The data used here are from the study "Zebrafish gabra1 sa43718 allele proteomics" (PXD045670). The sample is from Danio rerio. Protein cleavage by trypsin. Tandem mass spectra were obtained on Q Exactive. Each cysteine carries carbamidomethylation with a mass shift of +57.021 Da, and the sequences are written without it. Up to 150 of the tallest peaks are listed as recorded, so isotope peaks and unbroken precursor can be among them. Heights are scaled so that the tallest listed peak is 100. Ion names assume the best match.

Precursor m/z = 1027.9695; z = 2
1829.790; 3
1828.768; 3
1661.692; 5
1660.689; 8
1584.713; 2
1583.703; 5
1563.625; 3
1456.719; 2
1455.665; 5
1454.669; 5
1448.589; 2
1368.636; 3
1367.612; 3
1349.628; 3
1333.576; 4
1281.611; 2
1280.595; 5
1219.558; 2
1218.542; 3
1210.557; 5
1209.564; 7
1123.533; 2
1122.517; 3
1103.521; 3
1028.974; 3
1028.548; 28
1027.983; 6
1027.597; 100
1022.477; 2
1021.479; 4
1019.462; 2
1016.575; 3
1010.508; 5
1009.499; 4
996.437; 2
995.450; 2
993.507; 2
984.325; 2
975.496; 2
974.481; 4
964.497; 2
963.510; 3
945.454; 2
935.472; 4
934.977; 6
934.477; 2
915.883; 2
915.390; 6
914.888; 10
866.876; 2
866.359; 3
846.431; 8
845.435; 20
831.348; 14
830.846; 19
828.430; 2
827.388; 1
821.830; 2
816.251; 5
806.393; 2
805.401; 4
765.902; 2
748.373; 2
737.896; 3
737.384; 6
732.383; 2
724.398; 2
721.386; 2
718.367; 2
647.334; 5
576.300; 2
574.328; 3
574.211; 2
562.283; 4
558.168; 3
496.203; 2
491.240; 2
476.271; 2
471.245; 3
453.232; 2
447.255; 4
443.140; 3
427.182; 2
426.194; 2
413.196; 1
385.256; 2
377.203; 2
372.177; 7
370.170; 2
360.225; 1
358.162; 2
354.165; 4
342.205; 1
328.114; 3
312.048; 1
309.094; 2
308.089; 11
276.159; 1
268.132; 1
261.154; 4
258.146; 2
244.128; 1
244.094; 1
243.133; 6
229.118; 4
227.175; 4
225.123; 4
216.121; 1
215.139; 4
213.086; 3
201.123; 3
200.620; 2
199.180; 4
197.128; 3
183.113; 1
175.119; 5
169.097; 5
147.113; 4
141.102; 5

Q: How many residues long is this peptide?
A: Residue count: 19.

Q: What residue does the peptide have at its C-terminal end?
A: Lysine (K)

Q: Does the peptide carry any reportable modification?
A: Nope.

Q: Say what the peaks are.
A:
- 147.113: y1
- 276.159: y2
- 377.203: y3
- 476.271: y4
- 845.435: y8
- 974.481: y9
- 1103.521: y10
- 1218.542: y11
- 1333.576: y12
- 1448.589: y13
- 1563.625: y14
- 1660.689: y15
- 830.846: y15++
- 866.359: y16++
- 1828.768: y17
- 914.888: y17++
- 227.175: b2
- 258.146: y2-H2O
- 821.830: y15-H2O++
- 199.180: a2
- 1019.462: parent-NH3++
- 328.114: internal PDD
- 370.170: internal PSGQ
- 443.140: internal PDDD
- 496.203: internal PAPDD
- 558.168: internal PDDDD
- 831.348: y15++ isotope
- 846.431: y8 isotope
- 915.390: y17++ isotope
- 1661.692: y15 isotope

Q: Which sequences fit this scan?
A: IIPAPDDDDEEPSGQVTEK
ID confidence: near certain
Likely also present: ELEVESSASTSESAAESVNK, charge 2, m/z 1027.48; its peaks: b2 243.133, y2 261.154, y3 360.225, b3 372.177, y4 447.255, b4 471.245, y5 576.300, y6 647.334, y7 718.367, y8 805.401, y10 1021.479, y12 1209.564, y13 1280.595, y16 1583.703